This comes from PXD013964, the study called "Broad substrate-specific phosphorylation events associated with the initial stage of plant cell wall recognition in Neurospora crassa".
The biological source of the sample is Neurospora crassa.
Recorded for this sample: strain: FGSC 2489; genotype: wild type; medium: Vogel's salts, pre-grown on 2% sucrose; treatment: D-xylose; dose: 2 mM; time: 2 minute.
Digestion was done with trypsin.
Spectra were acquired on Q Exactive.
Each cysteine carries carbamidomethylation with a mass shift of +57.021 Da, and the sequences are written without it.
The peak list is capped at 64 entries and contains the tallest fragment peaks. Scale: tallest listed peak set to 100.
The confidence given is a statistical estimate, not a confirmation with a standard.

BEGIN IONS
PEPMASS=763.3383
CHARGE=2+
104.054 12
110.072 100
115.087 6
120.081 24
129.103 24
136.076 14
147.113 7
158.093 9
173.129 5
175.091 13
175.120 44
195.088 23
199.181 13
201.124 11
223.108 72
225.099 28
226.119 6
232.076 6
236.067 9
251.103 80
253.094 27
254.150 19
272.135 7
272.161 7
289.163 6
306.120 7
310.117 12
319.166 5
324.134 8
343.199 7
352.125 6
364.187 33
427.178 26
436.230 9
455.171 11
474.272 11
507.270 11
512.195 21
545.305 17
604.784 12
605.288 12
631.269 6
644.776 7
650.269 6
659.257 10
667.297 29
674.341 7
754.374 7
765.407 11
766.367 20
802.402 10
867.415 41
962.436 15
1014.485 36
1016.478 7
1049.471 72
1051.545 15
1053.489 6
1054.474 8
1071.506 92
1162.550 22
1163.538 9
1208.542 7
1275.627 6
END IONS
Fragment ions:
110.072 immonium H
1071.506 y9
175.120 y1
867.415 y7
1014.485 y8
667.297 y5
225.099 int(DH-28)
253.094 int(DH)
427.178 a4
120.081 immonium F
195.088 int(HG)
512.195 b5
766.367 y6
175.091 a2
605.288 y10^2+i
310.117 int(DHG)
104.054 immonium M
604.784 y10^2
201.124 int(TV)
507.270 y4
455.171 b4
659.257 b6
158.093 y1-17
436.230 y3
1054.474 y9-17
272.135 y2-17
289.163 y2
650.269 y5-17
232.076 int(CA)
1053.489 y9-18
631.269 a6
173.129 int(TV-28)
Candidate sequences:
1. MADHGFTVCAFNR: 99%
Mods: only the fixed ones; Molecular formula: C65H96N20O19S2; Precursor mass error: +1.2 ppm; Explained intensity: 56%; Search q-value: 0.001; Residues whose order the peaks leave open: M1-D3